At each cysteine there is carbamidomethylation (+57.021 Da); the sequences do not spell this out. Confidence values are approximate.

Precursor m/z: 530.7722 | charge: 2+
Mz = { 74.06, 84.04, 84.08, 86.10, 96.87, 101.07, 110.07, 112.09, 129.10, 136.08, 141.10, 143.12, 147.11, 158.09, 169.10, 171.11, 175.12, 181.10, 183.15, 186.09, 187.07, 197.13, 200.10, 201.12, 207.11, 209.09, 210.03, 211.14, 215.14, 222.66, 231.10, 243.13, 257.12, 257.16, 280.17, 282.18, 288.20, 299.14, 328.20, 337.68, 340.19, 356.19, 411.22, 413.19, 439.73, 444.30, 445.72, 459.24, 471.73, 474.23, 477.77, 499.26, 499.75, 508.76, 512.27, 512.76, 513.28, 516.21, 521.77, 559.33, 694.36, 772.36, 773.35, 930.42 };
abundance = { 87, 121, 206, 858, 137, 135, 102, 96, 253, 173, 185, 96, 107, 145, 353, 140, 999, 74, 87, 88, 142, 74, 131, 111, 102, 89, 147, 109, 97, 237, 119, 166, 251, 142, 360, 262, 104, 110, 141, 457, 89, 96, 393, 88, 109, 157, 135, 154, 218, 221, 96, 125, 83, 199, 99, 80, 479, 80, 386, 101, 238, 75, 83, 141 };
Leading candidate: LGTDDDRLR (near certain, 99%)
Chemical formula: C42H73N15O17 | Explained intensity: 40% | Cleavages seen: 7 of 8 | Order not fixed by the main ion series: T3-D4
Fragment ions:
- y1+, 175.12
- imm L/I, 86.10
- y5++, 337.68
- p-H2O++, 521.77
- y4++, 280.17
- y8++, 474.23
- y3+, 444.30
- y1-NH3+, 158.09
- y8-NH3+, 930.42
- b2+, 171.11
- y7++, 445.72
- y2+, 288.20
- y4+, 559.33
- imm R-NH3, 112.09
- a2+, 143.12
- imm T, 74.06
- b7+, 773.35
- y6-NH3+, 772.36

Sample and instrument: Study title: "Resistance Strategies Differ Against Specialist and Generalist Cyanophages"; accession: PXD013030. The peptides result from digestion with trypsin. Note that the data were acquired on Q Exactive with HCD fragmentation.